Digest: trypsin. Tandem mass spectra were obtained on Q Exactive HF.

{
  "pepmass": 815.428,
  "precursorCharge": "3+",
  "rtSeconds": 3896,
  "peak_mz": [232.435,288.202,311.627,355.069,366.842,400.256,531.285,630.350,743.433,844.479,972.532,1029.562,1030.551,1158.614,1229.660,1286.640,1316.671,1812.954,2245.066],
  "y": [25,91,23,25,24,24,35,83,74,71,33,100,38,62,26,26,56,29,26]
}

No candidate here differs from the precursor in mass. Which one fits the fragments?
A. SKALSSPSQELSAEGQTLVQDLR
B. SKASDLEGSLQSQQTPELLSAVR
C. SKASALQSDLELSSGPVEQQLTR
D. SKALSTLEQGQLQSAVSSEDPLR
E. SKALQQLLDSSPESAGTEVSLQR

A
Matching the b and y ions to the spectrum gives 12 for A, 0 for B, 0 for C, 2 for D and 1 for E.

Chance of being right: 0.99
Peak assignments: 288.202 -> y2, 400.256 -> b4, 531.285 -> y4, 630.350 -> y5, 743.433 -> y6, 844.479 -> y7, 972.532 -> y8, 1029.562 -> y9, 1158.614 -> y10, 1229.660 -> y11, 1286.640 -> b13, 1316.671 -> y12